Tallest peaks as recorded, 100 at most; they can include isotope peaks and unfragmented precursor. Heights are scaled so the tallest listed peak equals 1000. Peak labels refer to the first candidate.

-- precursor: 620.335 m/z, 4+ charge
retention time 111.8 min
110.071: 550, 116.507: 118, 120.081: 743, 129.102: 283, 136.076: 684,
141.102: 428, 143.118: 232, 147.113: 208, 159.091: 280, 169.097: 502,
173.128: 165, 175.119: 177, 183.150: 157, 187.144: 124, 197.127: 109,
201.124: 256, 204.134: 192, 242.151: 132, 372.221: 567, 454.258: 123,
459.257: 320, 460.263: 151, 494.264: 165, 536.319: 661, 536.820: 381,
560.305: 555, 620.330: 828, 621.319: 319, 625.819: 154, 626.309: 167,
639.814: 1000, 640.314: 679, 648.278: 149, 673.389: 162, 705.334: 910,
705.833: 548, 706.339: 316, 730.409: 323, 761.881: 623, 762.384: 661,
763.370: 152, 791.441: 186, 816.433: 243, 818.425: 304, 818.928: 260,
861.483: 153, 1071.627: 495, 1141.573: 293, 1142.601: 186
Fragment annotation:
ion	m/z
y1 +K	147.113
y2 +G	204.134
y4 +PA	372.221
y5 +S	459.257
y6 +T	560.305
y7 +I	673.389
y8 +G	730.409
b10	1141.573
b11++ +H	639.814
b12++ +M	705.334
b13++ +L	761.881
b14++ +I	818.425
y1-H2O	129.102
int PA-CO	141.102
int PA	169.097
immonium H	110.071
immonium W	159.091
y5 isotope	460.263
b11++ isotope	640.314
b12++ isotope	705.833
b12++ 2nd isotope	706.339
b13++ isotope	762.384
b14++ isotope	818.928
Assignment: LARDEGWLAEHMLILGITSPAGK
Conf.: near certain, 99%
Monoisotopic mass: 2477.3101 Da | Intensity explained: 58% | Backbone bonds with an ion: 12 of 22 | Protein: Phosphoenolpyruvate carboxykinase [GTP], mitochondrial (PCK2, Q16822) | Species: Homo sapiens

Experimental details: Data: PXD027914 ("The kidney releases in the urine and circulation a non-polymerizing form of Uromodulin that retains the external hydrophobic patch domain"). Species: Homo sapiens. Experimental condition: material: urine; method: Orbitrap Exploris 480, FAIMS 3 compensation voltages, 180 min gradient. The proteins underwent trypsin digestion. Fragmented by HCD.